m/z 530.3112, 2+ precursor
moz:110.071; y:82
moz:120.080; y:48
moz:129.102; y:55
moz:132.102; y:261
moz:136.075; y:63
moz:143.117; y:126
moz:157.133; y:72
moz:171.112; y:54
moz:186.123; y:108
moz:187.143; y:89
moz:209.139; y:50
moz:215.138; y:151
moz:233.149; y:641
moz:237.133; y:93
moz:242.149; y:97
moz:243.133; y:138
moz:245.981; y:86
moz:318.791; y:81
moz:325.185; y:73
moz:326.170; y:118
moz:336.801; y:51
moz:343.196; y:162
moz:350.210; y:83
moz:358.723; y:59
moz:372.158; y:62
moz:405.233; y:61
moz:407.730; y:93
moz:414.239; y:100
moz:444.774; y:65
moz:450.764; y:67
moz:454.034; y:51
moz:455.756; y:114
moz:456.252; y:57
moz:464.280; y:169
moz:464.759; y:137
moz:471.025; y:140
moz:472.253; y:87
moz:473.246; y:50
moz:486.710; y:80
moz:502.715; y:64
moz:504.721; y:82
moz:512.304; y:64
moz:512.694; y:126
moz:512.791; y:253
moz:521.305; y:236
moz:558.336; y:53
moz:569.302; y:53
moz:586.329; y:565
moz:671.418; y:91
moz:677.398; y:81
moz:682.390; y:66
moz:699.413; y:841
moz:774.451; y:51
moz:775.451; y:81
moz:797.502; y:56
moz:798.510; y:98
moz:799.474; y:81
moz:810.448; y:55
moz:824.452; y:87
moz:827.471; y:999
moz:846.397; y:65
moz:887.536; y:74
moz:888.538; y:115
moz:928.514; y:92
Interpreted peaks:
mz,ion
132.102,y1
215.138,y2-H2O
233.149,y2
242.149,int(LQ)
343.196,y3-H2O
350.210,b6^2
405.233,b7-H2O^2
414.239,b7^2
455.756,b8-H2O^2
456.252,b8-NH3^2
464.759,b8^2
473.246,b4
521.305,parent-H2O^2
558.336,a5
569.302,b5-NH3
586.329,b5
671.418,a6
682.390,b6-NH3
699.413,b6
775.451,y7
799.474,a7
810.448,b7-NH3
827.471,b7
928.514,b8
Rank 1: QRTSILQTL
Reliability: 0.99
Formula: C45H82N14O15 | Intensity explained: 60% | Bonds covered: 6 of 8 | Taxon: Homo sapiens | Precursor neutral mass: 1058.608 Da

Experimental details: Sample: Homo sapiens. HLA ligandomics of clear cell renal cell carcinoma tumors, paired non-tumor kidney tissue and benign tissues was used to find tumor-exclusive HLA-presented peptides. These were intersected with ccRCC-enriched pathway genes from transcriptomics to propose immunotherapy targets. The sample: material: tumor tissue; clinical group: clear cell renal cell carcinoma; extract: HLA class I peptides (W6/32 immunoprecipitation). Note that the peptides were measured with no protease digestion. Spectra were recorded on LTQ Orbitrap using HCD fragmentation.